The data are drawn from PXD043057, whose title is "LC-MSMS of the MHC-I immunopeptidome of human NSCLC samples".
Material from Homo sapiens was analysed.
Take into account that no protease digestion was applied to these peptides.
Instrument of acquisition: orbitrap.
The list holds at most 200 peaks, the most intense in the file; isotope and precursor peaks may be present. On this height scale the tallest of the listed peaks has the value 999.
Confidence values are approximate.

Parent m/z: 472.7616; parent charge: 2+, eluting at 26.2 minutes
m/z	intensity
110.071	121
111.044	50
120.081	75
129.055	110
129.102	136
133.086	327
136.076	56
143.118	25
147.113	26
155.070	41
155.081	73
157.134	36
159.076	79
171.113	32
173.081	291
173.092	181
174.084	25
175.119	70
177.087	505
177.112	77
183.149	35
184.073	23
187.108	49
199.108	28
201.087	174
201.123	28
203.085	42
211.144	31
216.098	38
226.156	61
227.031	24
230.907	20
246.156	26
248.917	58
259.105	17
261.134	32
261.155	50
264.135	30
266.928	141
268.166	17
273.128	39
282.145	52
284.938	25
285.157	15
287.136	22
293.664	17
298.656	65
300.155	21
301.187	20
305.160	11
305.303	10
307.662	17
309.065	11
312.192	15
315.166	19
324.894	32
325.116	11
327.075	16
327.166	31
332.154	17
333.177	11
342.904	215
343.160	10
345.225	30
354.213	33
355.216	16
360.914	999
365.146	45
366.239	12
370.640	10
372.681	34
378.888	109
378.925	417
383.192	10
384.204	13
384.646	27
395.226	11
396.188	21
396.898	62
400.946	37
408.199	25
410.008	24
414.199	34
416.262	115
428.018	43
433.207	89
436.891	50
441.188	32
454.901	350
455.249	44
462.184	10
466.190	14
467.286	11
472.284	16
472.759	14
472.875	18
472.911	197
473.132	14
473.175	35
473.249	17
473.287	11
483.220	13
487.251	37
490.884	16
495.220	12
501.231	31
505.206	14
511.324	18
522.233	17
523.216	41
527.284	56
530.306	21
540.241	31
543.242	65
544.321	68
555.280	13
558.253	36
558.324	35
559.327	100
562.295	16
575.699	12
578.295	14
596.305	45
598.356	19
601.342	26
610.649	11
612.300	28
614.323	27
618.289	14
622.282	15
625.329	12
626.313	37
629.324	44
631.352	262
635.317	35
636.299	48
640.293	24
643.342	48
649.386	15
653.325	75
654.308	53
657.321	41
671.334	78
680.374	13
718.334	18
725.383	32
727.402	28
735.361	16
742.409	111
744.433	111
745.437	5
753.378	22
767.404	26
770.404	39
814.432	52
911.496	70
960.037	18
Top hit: EALSQAVAR, probable
Formula: C39H69N13O14
Bonds covered: 7 of 8
Organism: Homo sapiens
Neutral mass: 943.509 Da
Order taken from the database: E1-A2
Fragment assignments: 175.119 is y1, 246.156 is y2, 345.225 is y3, 416.262 is y4, 544.321 is y5, 631.352 is y6, 744.433 is y7, 201.087 is b2, 770.404 is b8, 614.323 is y6-NH3, 383.192 is b4-H2O, 753.378 is b8-NH3, 173.092 is a2, 742.409 is a8, 472.759 is precursor^2, 745.437 is y7+i